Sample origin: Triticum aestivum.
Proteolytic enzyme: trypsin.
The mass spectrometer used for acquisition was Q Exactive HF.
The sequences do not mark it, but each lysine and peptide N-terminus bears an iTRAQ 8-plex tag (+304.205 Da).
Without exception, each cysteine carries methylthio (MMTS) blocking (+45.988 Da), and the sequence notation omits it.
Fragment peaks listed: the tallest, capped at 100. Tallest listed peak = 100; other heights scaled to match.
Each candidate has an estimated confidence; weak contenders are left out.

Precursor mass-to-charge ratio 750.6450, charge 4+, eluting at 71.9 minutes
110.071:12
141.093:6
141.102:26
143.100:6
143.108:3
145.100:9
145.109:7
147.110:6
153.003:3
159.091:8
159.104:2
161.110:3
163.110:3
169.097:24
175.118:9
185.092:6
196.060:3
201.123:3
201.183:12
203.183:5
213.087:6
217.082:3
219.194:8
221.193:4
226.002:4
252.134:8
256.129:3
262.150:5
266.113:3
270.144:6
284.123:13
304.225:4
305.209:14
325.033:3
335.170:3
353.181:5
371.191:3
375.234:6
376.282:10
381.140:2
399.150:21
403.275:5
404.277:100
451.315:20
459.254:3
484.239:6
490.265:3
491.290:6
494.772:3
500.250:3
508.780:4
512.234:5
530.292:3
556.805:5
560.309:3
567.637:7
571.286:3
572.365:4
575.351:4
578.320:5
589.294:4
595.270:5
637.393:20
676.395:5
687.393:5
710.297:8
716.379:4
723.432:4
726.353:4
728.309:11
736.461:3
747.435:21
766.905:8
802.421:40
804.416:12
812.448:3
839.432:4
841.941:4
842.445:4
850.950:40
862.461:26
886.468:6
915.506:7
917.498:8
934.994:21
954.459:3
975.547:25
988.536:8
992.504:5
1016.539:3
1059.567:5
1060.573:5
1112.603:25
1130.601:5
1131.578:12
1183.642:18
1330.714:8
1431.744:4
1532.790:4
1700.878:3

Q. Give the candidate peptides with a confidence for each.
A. VPADDLTDPAPATTFAHLDATTVLSR
Estimated confidence: firm

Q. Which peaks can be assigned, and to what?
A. 110.071: Imm-H, 141.102: internal PA-CO, 169.097: internal PA, 175.118: y1, 185.092: internal DP-CO, 201.123: internal TV, 213.087: internal DP, 217.082: internal TD, 252.134: internal PAT-H2O, 262.150: y2, 270.144: internal PAT, 284.123: internal PAD, 305.209: tag ion, 371.191: internal PATT, 375.234: y3, 376.282: a1, 399.150: internal PADD, 404.277: b1, 512.234: internal PADDL, 556.805: y10 2+, 567.637: y16 3+, 572.365: b3, 575.351: y5, 589.294: internal PATTFA, 676.395: y6, 687.393: b4, 716.379: y13 2+, 747.435: y7, 766.905: y14 2+, 802.421: b5, 841.941: y16-H2O 2+, 842.445: y16-NH3 2+, 850.950: y16 2+, 862.461: y8, 886.468: y17 2+, 915.506: b6, 934.994: y18 2+, 975.547: y9, 992.504: y19 2+, 1016.539: b7, 1112.603: y10, 1131.578: b8, 1183.642: y11, 1330.714: y12, 1431.744: y13, 1532.790: y14, 1700.878: y16

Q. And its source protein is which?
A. ATP synthase subunit beta, chloroplastic (atpB, P20858), residues 329 to 354 (other genes whose proteins hold it: 14).

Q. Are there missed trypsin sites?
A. No missed cleavages.